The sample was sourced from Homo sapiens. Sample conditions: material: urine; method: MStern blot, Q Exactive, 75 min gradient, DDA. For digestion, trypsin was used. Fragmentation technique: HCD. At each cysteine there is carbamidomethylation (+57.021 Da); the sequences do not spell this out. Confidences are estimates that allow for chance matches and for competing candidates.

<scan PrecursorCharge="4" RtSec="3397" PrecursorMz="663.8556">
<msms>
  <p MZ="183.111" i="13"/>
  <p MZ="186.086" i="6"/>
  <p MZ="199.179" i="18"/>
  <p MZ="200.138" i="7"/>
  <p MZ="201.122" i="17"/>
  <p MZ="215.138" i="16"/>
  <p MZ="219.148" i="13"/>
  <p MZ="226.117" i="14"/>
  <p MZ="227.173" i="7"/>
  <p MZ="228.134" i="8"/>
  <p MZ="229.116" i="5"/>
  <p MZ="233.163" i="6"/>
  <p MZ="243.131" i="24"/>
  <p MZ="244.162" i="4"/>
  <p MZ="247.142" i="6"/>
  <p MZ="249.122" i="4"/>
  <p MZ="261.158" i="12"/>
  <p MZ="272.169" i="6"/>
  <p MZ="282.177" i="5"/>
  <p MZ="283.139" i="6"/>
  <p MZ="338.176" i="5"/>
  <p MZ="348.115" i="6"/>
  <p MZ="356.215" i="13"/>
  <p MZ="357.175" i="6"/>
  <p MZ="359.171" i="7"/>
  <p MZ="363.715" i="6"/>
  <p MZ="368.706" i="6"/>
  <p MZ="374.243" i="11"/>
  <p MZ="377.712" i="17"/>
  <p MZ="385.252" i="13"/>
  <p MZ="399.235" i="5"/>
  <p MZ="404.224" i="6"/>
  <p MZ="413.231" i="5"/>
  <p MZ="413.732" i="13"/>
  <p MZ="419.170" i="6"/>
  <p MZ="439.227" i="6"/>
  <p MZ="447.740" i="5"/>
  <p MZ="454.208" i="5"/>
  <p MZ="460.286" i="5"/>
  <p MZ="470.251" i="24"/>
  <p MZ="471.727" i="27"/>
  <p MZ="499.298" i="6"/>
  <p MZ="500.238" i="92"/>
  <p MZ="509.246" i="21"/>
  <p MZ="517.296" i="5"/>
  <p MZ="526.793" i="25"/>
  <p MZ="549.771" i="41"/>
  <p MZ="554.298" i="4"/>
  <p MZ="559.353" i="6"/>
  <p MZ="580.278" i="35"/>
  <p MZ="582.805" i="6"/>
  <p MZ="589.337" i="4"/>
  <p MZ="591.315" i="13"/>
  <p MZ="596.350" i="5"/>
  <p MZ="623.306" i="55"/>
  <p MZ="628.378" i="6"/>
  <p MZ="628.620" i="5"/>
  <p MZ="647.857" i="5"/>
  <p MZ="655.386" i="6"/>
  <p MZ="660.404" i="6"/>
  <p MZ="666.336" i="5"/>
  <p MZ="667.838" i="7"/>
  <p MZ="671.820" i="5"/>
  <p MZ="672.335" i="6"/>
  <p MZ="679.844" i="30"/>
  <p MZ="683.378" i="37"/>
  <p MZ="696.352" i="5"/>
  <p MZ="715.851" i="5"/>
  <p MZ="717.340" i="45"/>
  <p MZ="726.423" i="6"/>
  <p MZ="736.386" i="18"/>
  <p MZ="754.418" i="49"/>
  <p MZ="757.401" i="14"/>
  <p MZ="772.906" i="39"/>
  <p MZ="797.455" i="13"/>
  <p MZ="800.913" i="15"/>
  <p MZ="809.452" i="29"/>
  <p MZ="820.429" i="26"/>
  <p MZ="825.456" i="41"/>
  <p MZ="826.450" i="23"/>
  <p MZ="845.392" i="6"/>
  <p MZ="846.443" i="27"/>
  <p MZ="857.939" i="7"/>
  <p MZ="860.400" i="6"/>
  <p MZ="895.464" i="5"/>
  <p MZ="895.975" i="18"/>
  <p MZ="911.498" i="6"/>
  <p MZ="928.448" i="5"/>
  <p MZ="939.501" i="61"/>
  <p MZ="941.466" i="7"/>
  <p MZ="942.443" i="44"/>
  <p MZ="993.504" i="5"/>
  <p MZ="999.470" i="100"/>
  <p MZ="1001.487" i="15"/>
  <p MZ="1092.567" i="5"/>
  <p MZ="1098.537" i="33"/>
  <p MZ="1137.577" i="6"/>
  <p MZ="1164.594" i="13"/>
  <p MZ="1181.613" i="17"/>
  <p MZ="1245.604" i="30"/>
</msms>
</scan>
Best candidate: TVRTPGAAANLELIFVGPQHAGNYR [confident]
Mods: none
Formula: C118H186N36O34
Calculated mass: 2651.3932 Da
Error: +0.0 ppm
Cleavages seen: 17 of 24
From protein: Alpha-1B-glycoprotein (A1BG, P04217)
Position in protein: 445-469
Residues the ladder does not order: T1-V2, R3-A7, G22-N23, Y24-R25
Peak identities: 183.111 -> b2-H2O, 186.086 -> internal-AN, 199.179 -> internal-LI-CO, 200.138 -> internal-NL-CO, 201.122 -> b2, 215.138 -> internal-LE-CO, 219.148 -> internal-FV-CO, 226.117 -> internal-PQ, 227.173 -> internal-LI, 228.134 -> internal-NL, 233.163 -> internal-IF-CO, 243.131 -> internal-LE, 247.142 -> internal-FV, 261.158 -> internal-IF, 283.139 -> internal-GPQ, 338.176 -> y2, 356.215 -> internal-LEL, 357.175 -> internal-NLE, 359.171 -> y6²⁺, 368.706 -> b8-H2O²⁺, 374.243 -> internal-LIF, 377.712 -> b8²⁺, 404.224 -> b9-H2O²⁺, 413.231 -> b9²⁺, 470.251 -> b10²⁺, 471.727 -> y8²⁺, 500.238 -> y9²⁺, 509.246 -> y4, 526.793 -> b11²⁺, 549.771 -> y10²⁺, 580.278 -> y5, 582.805 -> b12-NH3²⁺, 591.315 -> b12²⁺, 623.306 -> y11²⁺, 647.857 -> b13²⁺, 655.386 -> a7, 679.844 -> y12²⁺, 683.378 -> b7, 717.340 -> y6, 726.423 -> a8, 736.386 -> y13²⁺, 754.418 -> b8, 797.455 -> a9, 800.913 -> y14²⁺, 825.456 -> b9, 845.392 -> y7, 895.975 -> b18-NH3²⁺, 911.498 -> a10, 939.501 -> b10, 941.466 -> y17-NH3²⁺, 942.443 -> y8, 999.470 -> y9, 1092.567 -> b22-NH3²⁺, 1098.537 -> y10, 1164.594 -> b12-NH3, 1181.613 -> b12, 1245.604 -> y11